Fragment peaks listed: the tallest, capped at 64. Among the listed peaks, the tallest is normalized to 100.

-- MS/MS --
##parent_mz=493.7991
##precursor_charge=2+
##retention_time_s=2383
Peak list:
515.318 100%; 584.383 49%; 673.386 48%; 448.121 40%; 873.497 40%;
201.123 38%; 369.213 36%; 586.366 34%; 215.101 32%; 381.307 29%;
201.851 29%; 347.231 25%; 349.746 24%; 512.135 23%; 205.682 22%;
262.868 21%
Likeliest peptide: ISLSAPAK(lac)K - 85%; ISLSAPAKK(lac) - 5%
The peaks do not settle the modification site.
Modified residues: lactylation on K8; Theoretical neutral mass: 985.5808 Da; Error: +2.9 ppm; Bond coverage: 6 of 8; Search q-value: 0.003; Protein: E3 ubiquitin-protein ligase RBBP6 (RBBP6, Q7Z6E9); Measured neutral mass: 985.584 Da; Residues the ladder does not order: P6-A7, K8-K9
Fragment ions for the first candidate: 347.231 -> y2, 515.318 -> y4, 586.366 -> y5, 673.386 -> y6, 873.497 -> y8, 201.123 -> b2, 369.213 -> int(PAK(lac))

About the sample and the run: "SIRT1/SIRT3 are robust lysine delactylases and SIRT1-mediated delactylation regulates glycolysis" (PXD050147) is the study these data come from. Material from Homo sapiens was analysed. Recorded for this sample: strain: HepG2; material: cells; health: hepatoblastoma; genotype: wild type; extract: lysine lactylation peptide enrichment (pan anti-Kla). Digestion was done with trypsin. The instrument in this experiment was Q Exactive HF; ions were fragmented by HCD.